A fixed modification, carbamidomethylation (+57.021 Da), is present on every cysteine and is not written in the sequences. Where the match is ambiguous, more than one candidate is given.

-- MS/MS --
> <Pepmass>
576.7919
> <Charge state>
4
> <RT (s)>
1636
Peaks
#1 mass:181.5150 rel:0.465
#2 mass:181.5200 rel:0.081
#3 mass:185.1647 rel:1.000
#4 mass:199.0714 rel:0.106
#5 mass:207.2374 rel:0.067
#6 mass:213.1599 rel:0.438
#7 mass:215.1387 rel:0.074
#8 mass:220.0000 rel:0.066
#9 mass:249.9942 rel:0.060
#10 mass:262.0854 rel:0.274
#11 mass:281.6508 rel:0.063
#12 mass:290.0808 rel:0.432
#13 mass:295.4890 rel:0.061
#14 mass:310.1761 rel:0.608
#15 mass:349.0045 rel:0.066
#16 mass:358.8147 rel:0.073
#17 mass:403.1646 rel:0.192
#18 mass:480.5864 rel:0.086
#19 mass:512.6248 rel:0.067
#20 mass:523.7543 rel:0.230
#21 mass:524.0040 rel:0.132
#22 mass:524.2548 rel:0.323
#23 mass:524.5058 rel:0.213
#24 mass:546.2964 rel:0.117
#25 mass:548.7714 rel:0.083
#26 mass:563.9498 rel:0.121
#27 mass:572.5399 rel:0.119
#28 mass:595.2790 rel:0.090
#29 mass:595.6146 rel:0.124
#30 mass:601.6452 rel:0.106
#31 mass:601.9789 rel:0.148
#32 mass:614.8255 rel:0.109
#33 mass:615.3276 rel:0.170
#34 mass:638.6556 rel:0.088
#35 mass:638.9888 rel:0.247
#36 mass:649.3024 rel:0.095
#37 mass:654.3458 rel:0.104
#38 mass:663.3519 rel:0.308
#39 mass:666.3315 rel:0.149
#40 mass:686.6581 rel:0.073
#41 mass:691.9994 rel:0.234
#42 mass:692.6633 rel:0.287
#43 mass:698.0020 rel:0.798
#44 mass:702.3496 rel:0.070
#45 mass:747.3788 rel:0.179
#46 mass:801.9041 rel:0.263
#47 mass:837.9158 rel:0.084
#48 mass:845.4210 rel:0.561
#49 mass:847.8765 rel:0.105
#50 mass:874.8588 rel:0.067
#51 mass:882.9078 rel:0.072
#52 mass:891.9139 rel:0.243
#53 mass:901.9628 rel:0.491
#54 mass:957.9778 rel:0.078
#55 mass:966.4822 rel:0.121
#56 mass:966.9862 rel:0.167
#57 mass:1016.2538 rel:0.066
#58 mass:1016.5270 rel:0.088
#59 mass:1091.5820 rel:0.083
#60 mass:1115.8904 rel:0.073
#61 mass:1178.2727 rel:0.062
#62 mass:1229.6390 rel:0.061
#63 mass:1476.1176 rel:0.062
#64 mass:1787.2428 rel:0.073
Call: LVCELSYNPHGPDRLKDYK (confidence 99%)
Precursor mass error: +0.7 ppm
Matched intensity: 65%
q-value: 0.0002
Protein: Uncharacterized protein (CHLRE_01g025400v5, A0A2K3E6E5)
Protein positions: 4057-4075
Species: Chlamydomonas reinhardtii
Order taken from the database: L1-V2, G11-D17, Y18-K19
Peak identities: 185.1647 -> a2; 213.1599 -> b2; 262.0854 -> internal CE-CO; 290.0808 -> internal CE; 310.1761 -> y2; 403.1646 -> internal CEL; 480.5864 -> y12+++; 523.7543 -> y17++++; 524.0040 -> y17++++ isotope; 524.2548 -> y17++++ 2nd isotope; 524.5058 -> y17++++ 3rd isotope; 546.2964 -> y9++; 563.9498 -> y14+++; 572.5399 -> precursor-NH3++++; 601.6452 -> y15+++; 601.9789 -> y15+++ isotope; 614.8255 -> y10++; 654.3458 -> y11-H2O++; 663.3519 -> y11++; 698.0020 -> y17+++; 702.3496 -> b6; 801.9041 -> y13++; 845.4210 -> y14++; 901.9628 -> y15++; 957.9778 -> y16-NH3++; 966.4822 -> y16++; 966.9862 -> y16++ isotope; 1091.5820 -> y9

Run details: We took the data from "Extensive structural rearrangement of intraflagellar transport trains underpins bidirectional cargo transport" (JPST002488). Sample species: Chlamydomonas reinhardtii. Experimental condition: strain: CC-4422 (dhc1b-3, mt+); genotype: dhc1b-3 temperature-sensitive dynein-2 heavy chain mutant; material: cilia; treatment: 34 °C for 10 hours, in situ DSSO cross-linking; medium: Tris-acetate-phosphate (TAP); extract: DSSO cross-linked peptides, size exclusion chromatography fraction; fraction: SEC C4. Digestion: trypsin. Tandem mass spectra were obtained on Orbitrap Eclipse.